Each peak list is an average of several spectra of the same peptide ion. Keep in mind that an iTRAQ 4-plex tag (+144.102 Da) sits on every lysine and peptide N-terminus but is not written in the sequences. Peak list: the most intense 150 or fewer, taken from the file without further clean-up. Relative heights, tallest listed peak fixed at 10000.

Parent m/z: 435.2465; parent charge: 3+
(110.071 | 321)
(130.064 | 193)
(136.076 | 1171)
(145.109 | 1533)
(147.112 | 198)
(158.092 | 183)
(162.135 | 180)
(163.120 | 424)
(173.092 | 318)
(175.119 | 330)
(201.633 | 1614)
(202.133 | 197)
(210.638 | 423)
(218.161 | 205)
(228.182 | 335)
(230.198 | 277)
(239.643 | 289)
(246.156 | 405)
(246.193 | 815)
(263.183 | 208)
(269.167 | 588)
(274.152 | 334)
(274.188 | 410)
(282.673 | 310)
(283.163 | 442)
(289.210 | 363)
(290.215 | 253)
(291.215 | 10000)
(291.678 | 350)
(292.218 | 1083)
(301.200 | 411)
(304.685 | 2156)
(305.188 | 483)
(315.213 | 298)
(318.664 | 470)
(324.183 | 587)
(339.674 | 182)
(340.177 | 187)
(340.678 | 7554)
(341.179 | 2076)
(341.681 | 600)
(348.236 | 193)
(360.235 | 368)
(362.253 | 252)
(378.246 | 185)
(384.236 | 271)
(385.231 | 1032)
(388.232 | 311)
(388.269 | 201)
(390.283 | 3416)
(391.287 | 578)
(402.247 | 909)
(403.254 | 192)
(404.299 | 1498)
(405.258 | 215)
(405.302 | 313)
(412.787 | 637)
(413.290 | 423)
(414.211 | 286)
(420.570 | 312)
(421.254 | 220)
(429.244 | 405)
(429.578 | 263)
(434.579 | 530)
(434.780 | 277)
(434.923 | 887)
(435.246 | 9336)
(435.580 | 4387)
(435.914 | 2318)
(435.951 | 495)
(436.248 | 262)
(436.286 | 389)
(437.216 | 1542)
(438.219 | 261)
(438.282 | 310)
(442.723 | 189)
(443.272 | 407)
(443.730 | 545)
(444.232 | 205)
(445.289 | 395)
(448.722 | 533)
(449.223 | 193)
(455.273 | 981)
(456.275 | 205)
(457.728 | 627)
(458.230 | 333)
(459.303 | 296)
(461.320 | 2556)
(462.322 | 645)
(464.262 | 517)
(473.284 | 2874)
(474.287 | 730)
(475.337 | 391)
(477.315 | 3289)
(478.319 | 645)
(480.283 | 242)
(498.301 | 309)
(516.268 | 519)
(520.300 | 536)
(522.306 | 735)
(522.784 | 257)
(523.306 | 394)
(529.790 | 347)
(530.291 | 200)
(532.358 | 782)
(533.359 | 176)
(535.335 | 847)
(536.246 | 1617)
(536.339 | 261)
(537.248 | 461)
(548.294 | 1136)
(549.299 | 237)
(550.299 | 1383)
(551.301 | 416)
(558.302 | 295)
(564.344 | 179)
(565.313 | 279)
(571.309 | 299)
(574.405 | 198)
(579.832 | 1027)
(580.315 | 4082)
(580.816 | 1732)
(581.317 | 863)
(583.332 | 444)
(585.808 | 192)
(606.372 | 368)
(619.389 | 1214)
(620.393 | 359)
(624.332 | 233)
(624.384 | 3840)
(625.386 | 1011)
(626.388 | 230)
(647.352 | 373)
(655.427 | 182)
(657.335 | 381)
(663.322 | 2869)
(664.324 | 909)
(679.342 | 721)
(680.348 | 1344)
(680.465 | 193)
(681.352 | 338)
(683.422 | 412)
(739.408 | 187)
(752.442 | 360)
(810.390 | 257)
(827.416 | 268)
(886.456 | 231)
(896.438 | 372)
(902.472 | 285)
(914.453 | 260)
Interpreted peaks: 291.22 is y1, 435.25 is p^3+, 340.68 is b4^2+, 435.58 is p^3+ isotope, 624.38 is y4, 390.28 is y2, 477.32 is y3, 663.32 is b4-NH3, 435.91 is p^3+ 2nd isotope, 341.18 is b4^2+ isotope, 201.63 is b2^2+, 145.11 is whole tag, 680.35 is b4, 136.08 is immonium Y, 548.29 is b3-NH3, 292.22 is y1 isotope, 385.23 is b2-NH3, 625.39 is y4 isotope, 664.32 is b4-NH3 isotope, 478.32 is y3 isotope, 457.73 is b6^2+, 341.68 is b4^2+ 2nd isotope, 391.29 is y2 isotope, 448.72 is b6-H2O^2+, 283.16 is b3^2+, 274.19 is y1-NH3, 246.16 is b1, 429.24 is p-H2O^3+, 896.44 is b6-H2O, 606.37 is y4-H2O, 529.79 is y7^2+, 681.35 is b4 isotope, 458.23 is b6^2+ isotope, 459.30 is y3-H2O, 414.21 is b5^2+, 902.47 is y6, 827.42 is b5, 429.58 is p-H2O^3+ isotope, 436.25 is p^3+ 3rd isotope, 914.45 is b6, 810.39 is b5-NH3, 549.30 is b3-NH3 isotope, 886.46 is a6, 626.39 is y4 2nd isotope, 218.16 is a1, 530.29 is y7^2+ isotope, 202.13 is b2^2+ isotope, 449.22 is b6-H2O^2+ isotope, 739.41 is y5
Proposed sequence: TRYDFSVK, probability 0.99
Formula: C54[13C]6H94N14[15N]2O16 | Monoisotopic mass: 1302.7176 Da | Protein: Aspartyl aminopeptidase (M18AAP, Q8I2J3) | Species: Plasmodium falciparum

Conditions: Species: Plasmodium falciparum. The fragmentation method was HCD.